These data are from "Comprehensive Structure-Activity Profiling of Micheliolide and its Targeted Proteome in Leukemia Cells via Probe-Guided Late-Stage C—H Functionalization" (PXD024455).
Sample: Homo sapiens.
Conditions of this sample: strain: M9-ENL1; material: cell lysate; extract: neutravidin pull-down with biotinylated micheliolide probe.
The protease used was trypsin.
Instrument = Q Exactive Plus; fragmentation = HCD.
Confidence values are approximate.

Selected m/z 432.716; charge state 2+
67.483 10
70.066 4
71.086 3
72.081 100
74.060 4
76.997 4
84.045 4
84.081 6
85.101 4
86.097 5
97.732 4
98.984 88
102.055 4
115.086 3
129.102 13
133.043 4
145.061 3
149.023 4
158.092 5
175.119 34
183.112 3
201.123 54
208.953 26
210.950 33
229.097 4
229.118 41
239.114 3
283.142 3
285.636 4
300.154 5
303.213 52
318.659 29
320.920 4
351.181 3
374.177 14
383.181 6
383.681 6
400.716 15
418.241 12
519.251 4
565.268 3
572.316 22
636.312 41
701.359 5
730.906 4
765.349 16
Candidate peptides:
* VEAM(ox)N(deam)KR (99%)
Elemental formula: C34H61N11O13S
Matched intensity: 66%
Bond coverage: 6 of 6
Protein: X-ray repair cross-complementing protein 6 (XRCC6, P12956)
Species: Homo sapiens
Ions assigned: y1 at 175.119, y2 at 303.213, y3 at 418.241, y4++ at 283.142, y5 at 636.312, y5++ at 318.659, y6 at 765.349, y6++ at 383.181, b2 at 229.118, b3 at 300.154, y1-NH3 at 158.092, y5-CH4SO at 572.316, y6-CH4SO at 701.359, y6-CH4SO++ at 351.181, y6-H2O++ at 374.177, a2 at 201.123, parent-CH4SO++ at 400.716, Imm-V at 72.081, Imm-E-H2O at 84.045, Imm-K-NH3 at 84.081, Imm-E at 102.055